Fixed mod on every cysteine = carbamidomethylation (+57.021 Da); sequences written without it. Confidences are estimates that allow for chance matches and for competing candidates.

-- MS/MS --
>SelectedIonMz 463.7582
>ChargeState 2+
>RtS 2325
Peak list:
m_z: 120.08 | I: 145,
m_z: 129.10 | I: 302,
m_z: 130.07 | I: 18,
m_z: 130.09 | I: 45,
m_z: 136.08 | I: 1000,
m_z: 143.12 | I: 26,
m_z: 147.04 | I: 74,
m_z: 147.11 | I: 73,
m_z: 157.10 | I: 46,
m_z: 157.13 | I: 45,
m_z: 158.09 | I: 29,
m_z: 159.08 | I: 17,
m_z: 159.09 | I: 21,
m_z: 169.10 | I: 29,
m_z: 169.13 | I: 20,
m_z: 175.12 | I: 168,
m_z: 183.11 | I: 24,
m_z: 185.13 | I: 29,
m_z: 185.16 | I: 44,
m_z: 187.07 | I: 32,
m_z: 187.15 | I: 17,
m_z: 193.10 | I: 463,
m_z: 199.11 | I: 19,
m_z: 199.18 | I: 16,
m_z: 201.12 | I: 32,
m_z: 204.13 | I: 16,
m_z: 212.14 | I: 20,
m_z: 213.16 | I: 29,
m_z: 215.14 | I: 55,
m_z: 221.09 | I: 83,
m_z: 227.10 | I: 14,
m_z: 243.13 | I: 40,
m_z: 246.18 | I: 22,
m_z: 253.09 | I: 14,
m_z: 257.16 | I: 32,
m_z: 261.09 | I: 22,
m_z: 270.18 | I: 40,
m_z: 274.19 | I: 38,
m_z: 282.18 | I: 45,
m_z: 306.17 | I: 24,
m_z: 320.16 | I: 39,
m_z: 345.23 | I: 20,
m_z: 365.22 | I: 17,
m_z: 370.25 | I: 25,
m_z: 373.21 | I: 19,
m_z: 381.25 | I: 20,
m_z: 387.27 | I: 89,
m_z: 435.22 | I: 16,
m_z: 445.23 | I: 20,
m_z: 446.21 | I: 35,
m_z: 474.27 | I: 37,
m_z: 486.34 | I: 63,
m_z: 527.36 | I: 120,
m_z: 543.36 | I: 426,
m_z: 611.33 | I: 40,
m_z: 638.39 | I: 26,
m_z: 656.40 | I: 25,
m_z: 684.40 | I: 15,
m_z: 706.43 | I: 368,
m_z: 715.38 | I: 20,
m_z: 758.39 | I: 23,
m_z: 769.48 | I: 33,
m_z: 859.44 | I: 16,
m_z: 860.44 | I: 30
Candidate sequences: {"GYYGVLVR": "99%"}
Modified residues: none; Calculated monoisotopic mass: 925.5022 Da; Error: -0.3 ppm; Intensity explained: 61%; Bond coverage: 6 of 7; Stretches of unproven order: G1-Y2
Peak annotations:
y1 +R	175.12
y2 +V	274.19
y3 +L	387.27
y4 +V	486.34
y5 +G	543.36
y6 +Y	706.43
b2 +GY	221.09
y1-NH3	158.09
y2-NH3	257.16
y3-NH3	370.25
a2	193.10
internal VL-CO	185.16
internal VL	213.16
internal YGV	320.16
Imm-Y	136.08
Probably co-isolated: GVIEPALVK (2+, m/z 463.29): y1 147.11, b2 157.10, y2 246.18, b3 270.18, y5 527.36, y6 656.40, y7 769.48

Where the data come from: The sample: organism: Metallosphaera javensis; material: whole cells; treatment: none (host monoculture). Digestion protease: trypsin. Fragmentation was carried out by HCD, with Orbitrap Exploris 480 as the instrument.